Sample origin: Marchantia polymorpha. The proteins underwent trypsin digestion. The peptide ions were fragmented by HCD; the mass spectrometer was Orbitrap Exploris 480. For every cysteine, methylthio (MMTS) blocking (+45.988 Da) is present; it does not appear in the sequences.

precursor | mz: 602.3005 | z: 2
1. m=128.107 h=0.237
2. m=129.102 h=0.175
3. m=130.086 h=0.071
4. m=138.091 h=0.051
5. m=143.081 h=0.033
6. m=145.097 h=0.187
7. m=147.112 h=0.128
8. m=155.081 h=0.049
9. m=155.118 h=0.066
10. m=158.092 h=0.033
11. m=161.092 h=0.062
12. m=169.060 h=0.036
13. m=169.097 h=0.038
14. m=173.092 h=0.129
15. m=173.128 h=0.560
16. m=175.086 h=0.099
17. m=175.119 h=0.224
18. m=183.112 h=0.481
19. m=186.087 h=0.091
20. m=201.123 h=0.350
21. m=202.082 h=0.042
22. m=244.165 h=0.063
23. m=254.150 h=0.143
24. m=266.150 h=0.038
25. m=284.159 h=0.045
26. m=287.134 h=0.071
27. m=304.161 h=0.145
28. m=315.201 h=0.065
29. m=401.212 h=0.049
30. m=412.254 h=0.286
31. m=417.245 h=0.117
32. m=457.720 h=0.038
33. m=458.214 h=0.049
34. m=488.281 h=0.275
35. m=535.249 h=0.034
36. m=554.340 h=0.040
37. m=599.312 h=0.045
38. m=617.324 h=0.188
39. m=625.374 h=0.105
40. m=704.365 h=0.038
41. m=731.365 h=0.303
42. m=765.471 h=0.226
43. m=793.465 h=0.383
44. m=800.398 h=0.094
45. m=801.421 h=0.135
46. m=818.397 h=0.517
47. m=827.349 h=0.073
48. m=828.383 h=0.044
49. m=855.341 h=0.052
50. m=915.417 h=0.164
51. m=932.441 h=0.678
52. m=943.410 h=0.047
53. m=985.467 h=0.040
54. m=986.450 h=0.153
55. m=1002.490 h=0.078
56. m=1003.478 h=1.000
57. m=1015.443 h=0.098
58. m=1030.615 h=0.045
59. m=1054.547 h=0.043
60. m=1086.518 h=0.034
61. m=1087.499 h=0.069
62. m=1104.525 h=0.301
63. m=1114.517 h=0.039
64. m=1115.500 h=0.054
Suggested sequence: VTANSNEAIER (99%)
PTMs: none | Theoretical neutral mass: 1202.5891 Da | Cleavages seen: 10 of 10 | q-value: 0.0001 | Observed mass: 1202.586 Da
Marked peaks: 1003.48 = y(9); 932.44 = y(8); 173.13 = a(2); 818.40 = y(7); 183.11 = b(2)-H2O; 201.12 = b(2); 731.37 = y(6); 1104.53 = y(10); 488.28 = y(4); 175.12 = y(1); 617.32 = y(5); 145.10 = internal TA-CO; 915.42 = y(8)-NH3; 986.45 = y(9)-NH3; 304.16 = y(2); 254.15 = b(3)-H2O; 173.09 = internal TA; 417.25 = y(3); 186.09 = internal AN; 287.13 = y(2)-NH3; 1087.50 = y(10)-NH3; 244.17 = a(3); 458.21 = y(8)-NH3++; 155.08 = internal TA-H2O; 599.31 = y(5)-H2O; 202.08 = internal NS; 985.47 = y(9)-H2O; 457.72 = y(8)-H2O++; 1086.52 = y(10)-H2O; 158.09 = y(1)-NH3